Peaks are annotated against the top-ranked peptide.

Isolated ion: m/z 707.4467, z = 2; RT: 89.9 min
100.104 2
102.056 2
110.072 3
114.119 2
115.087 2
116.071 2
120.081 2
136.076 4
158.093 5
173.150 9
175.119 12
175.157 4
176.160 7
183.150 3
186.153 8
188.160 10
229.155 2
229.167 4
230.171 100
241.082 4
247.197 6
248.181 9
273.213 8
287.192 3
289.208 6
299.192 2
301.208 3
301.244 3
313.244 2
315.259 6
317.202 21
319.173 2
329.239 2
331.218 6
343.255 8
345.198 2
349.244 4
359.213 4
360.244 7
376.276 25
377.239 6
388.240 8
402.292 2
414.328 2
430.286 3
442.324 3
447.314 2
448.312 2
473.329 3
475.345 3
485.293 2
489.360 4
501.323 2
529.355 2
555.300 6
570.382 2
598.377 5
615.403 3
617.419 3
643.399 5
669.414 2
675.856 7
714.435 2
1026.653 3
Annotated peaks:
376.276 → y1
489.360 → y2
617.419 → y3
1026.653 → y7
317.202 → b1
388.240 → b2
485.293 → b3
598.377 → b4
669.414 → b5
289.208 → a1
360.244 → a2
570.382 → a4
230.171 → whole tag
Candidate: [+229.1629]-SAPLAQQLK[+229.1629]
Match probability: 99%
Formula: C58[13C]8H114N14[15N]2O17 | Precursor error: +2.2 ppm | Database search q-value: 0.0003

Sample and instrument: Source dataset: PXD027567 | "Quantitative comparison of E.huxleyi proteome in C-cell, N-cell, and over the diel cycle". Species sampled: Emiliania huxleyi. Quantitative TMT proteomics of whole-cell Emiliania huxleyi proteome over a 24 hour light/dark cycle, and comparing calcifying C-cells with non-calcifying N-cells. The design samples time points across the diel cycle. For digestion, trypsin was used. Acquisition: HCD on Q Exactive HF.